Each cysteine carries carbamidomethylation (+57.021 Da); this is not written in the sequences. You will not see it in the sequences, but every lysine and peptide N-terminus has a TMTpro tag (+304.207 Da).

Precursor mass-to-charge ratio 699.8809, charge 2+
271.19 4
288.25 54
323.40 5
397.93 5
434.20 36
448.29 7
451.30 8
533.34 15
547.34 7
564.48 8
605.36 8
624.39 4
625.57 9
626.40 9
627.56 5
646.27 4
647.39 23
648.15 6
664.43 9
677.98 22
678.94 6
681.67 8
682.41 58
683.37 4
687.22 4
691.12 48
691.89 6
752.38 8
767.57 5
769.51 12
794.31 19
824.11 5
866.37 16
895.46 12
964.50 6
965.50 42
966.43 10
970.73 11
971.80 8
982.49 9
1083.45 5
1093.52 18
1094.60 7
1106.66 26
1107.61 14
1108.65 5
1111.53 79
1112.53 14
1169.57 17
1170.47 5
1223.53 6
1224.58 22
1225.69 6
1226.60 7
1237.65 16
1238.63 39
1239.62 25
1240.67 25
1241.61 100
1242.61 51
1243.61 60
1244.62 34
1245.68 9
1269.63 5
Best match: EVNFTSELR
Assignment confidence: secure
Other contenders: none
PTMs: only the fixed ones
Formula: C55[13C]7H100N14[15N]2O20
Monoisotopic mass: 1397.7475 Da
Precursor error: -0.2 ppm
Matched intensity: 40%
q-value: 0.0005
Organism: Homo sapiens
Fragment matches:
ion	m/z
y2	288.25
y5	605.36
y6	752.38
y7	866.37
y8	965.50
b1	434.20
b2	533.34
b3	647.39
b4	794.31
b5	895.46
b6	982.49
b7	1111.53
b8	1224.58
y2-NH3	271.19
b6-H2O	964.50
b7-H2O	1093.52
a7	1083.45
parent-H2O^2+	691.12
y8 13C	966.43
b7 13C	1112.53
b8 13C	1225.69

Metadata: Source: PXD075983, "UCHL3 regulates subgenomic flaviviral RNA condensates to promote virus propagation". The sample originates from Homo sapiens. Sample conditions: strain: HEK293; material: streptavidin pulldown of cell lysate; extract: biotinylated proteins (BASU proximity labelling, streptavidin enrichment); mixed conditions: ZIKV sfRNA-BoxB or control RNA motif, Zika virus or mock infection. Proteolytic enzyme: trypsin. Setup: Q Exactive HF, CID. MS2 resolution: low (0.5 m/z tolerance).